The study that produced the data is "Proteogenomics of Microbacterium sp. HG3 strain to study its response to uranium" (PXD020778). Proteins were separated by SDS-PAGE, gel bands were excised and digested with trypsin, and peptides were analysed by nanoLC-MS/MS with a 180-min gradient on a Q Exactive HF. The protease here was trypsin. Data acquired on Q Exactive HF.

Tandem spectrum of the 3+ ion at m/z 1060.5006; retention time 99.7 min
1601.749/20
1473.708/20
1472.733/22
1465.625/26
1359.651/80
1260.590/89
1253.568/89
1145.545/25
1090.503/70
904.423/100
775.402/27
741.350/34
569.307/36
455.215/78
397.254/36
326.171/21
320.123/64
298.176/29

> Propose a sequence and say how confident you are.
DGFVDKIEADYPDIEIVDIQYGDGDHLK - 90%

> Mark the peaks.
mz,ion
904.423,y8
1253.568,b11
1260.590,y11
1359.651,y12
455.215,PDIE internal
1090.503,b10
320.123,b3
569.307,y5
397.254,y3
741.350,y7
775.402,b7
1465.625,b13
1145.545,y10
1472.733,y13
326.171,PDI internal
1601.749,y14

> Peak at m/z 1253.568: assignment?
m/z: 1253.568 | Ion: b11 | Description: the first 11 residues (DGFVDKIEADY), charge 1+